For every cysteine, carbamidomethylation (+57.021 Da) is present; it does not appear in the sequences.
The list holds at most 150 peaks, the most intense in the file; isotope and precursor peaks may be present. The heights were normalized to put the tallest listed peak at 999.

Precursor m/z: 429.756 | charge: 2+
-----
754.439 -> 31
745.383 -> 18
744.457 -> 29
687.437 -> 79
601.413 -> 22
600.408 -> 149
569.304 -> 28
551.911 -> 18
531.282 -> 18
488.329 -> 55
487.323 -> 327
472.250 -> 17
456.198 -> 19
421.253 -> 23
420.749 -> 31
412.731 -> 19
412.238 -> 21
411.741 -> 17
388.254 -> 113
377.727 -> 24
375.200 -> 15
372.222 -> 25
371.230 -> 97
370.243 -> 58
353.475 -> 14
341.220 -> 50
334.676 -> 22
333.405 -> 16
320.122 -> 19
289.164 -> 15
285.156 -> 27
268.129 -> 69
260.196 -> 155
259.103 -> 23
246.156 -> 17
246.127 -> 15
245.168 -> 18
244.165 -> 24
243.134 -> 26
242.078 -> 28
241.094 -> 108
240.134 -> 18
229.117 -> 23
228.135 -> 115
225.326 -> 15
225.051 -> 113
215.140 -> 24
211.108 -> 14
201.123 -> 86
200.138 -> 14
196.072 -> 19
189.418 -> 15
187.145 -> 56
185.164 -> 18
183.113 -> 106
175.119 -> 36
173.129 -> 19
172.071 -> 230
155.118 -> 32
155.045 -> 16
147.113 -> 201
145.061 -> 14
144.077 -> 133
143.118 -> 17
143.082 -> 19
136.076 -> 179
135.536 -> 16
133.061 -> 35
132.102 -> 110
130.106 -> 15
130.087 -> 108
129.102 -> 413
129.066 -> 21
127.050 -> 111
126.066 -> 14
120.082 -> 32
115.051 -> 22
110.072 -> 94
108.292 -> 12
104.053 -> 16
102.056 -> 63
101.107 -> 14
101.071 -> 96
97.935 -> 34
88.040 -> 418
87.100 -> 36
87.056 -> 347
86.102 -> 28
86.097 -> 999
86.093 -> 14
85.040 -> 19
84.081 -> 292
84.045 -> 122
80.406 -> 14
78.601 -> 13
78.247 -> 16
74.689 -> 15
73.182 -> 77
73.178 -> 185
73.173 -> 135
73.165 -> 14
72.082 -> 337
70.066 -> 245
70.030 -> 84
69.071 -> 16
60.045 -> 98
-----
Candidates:
1. NGSIVQLK, 99%
Cleavages seen: 7 of 7
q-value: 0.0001
Source protein: Tudor domain-containing protein (NEMVEDRAFT_v1g247841, A7SWQ8)
Position in protein: 14-21
Taxon: Nematostella vectensis
Residues the ladder does not order: none
Peaks accounted for:
147.113: y1
260.196: y2
388.254: y3
487.323: y4
244.165: y4++
600.408: y5
687.437: y6
744.457: y7
172.071: b2
259.103: b3
129.102: y1-H2O
130.087: y1-NH3
370.243: y3-H2O
371.230: y3-NH3
155.045: b2-NH3
241.094: b3-H2O
242.078: b3-NH3
87.056: a1
144.077: a2
420.749: p-H2O++
127.050: internal GS-H2O
145.061: internal GS
173.129: internal SI-CO
183.113: internal SI-H2O
200.138: internal VQ-CO
201.123: internal SI
228.135: internal VQ
341.220: internal IVQ
60.045: immonium S
72.082: immonium V
84.045: immonium Q-NH3
84.081: immonium K-NH3
86.097: immonium L/I
101.071: immonium Q
101.107: immonium K
87.100: immonium L/I isotope
130.106: y1-H2O isotope
421.253: p-H2O++ isotope
488.329: y4 isotope
601.413: y5 isotope

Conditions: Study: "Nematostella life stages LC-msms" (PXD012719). Sample origin: Nematostella vectensis. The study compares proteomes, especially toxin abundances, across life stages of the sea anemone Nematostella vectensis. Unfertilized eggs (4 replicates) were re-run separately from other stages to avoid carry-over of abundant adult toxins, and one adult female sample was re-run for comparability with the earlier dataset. The peptides come from proteins digested with trypsin. Data were collected with HCD fragmentation on Q Exactive.